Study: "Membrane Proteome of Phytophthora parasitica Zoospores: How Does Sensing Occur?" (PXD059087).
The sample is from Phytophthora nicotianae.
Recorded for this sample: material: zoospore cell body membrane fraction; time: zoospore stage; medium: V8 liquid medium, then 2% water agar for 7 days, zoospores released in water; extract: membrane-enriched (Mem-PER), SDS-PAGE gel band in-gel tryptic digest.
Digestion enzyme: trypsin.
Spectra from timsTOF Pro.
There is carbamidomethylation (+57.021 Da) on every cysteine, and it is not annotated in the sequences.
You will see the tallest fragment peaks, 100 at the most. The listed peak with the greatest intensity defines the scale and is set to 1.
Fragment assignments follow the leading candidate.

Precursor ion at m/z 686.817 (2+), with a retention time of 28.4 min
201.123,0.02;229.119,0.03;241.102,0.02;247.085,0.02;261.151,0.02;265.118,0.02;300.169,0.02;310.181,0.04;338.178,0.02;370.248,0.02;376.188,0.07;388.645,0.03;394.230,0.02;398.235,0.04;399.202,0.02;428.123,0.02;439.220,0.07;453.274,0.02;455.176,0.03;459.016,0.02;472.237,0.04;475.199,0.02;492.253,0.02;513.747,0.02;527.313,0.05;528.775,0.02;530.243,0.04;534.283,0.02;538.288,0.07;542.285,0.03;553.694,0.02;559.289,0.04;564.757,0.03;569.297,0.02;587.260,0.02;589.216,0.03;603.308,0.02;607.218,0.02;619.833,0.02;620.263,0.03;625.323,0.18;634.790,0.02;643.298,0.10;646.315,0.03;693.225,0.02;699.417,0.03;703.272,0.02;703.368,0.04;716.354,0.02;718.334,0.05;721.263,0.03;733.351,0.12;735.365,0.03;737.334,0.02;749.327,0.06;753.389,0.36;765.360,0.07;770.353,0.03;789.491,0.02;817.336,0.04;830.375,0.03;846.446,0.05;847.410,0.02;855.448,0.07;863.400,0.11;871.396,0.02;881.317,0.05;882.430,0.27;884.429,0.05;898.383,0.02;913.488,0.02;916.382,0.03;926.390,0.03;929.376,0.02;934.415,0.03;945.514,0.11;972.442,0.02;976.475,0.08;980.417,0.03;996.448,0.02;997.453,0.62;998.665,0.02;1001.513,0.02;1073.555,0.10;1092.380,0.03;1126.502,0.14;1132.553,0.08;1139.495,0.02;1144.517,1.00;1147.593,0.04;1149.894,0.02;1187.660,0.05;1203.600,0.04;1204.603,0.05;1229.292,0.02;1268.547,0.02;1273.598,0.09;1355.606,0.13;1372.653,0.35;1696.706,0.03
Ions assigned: y2 = 310.18, y3 = 439.22, y4 = 538.29, y5 = 625.32, y6 = 753.39, y7 = 882.43, y8 = 997.45, y9 = 1144.52, b2 = 229.12, b3 = 376.19, b5 = 620.26, b8 = 934.42, y6-18 = 735.37, y8-17 = 980.42, y9-18 = 1126.50, b7-18 = 817.34, a2 = 201.12
Suggested sequence: DLFDEQSVEYK
Conf.: 99%
Modifications: none; Elemental formula: C61H89N13O23; Calculated mass: 1371.6194 Da; Explained intensity: 47%; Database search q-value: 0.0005; Measured neutral mass: 1371.619 Da
Probably mixed in: VAAGVLCELAQDK [z=2] - y6 = 703.37, y7 = 863.40, b9 = 913.49, y8 = 976.48